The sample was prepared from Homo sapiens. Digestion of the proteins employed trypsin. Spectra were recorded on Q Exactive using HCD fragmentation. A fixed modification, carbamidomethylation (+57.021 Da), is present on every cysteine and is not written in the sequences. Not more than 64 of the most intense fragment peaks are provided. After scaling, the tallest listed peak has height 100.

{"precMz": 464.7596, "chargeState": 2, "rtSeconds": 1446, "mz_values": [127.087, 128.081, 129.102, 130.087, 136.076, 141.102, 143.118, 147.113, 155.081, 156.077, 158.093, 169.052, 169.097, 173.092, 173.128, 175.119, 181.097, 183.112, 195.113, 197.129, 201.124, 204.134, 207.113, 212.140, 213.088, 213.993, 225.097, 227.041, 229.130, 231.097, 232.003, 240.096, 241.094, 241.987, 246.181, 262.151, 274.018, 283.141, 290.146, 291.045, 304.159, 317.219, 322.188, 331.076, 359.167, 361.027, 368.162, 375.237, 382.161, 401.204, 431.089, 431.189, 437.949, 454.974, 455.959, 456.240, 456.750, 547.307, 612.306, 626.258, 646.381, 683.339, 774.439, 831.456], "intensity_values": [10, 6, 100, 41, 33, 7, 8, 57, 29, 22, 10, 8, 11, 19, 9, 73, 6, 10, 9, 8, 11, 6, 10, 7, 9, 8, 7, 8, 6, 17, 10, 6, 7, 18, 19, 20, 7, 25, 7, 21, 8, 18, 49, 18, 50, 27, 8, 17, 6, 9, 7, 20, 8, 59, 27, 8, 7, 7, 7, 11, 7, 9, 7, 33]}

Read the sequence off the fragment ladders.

Given a precursor m/z of 464.7596 and a charge of 2+, the neutral mass equals 927.505 Da.

Starting from water plus a proton (19.018), the y series reads from the C-terminus:
y1 147.113: +128.095 = K
y2 246.181: +99.068 = V
y3 317.219: +71.038 = A
y5 547.307: +230.088 = possibly E + T (order not shown)
y6 646.381: +99.074 = V
y7 774.439: +128.058 = Q
y8 831.456: +57.017 = G
Step from the final y ion to the whole peptide (MH+): 97.06 = P

With a proton (1.007) as the starting point, the b ladder from the N-terminus reads:
b2 155.081: +154.074 = possibly G + P (order not shown)
b3 283.141: +128.060 = Q
b? 612.306: +329.165 = an unassigned stretch
b? 683.339: +71.033 = A
Last b -> MH+ - H2O (whole peptide): 227.16 = possibly K + V (order not shown)

Together the steps give PGQV<230.088>AVK, with each open stretch written as its mass.

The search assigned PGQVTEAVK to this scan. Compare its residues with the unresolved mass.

TE accounts for the 230.088 gap (calc. 230.090).
The whole peptide comes to 927.503 Da, against 927.505 measured.

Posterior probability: 0.99
Fragment ions: 129.102 (y1-H2O), 147.113 (y1), 130.087 (y1-NH3), 831.456 (y8), 155.081 (b2), 283.141 (b3), 246.181 (y2), 317.219 (y3), 127.087 (a2), 401.204 (int VTEA), 683.339 (b7), 456.240 (p-NH3^2+), 774.439 (y7), 547.307 (y5), 612.306 (b6), 646.381 (y6)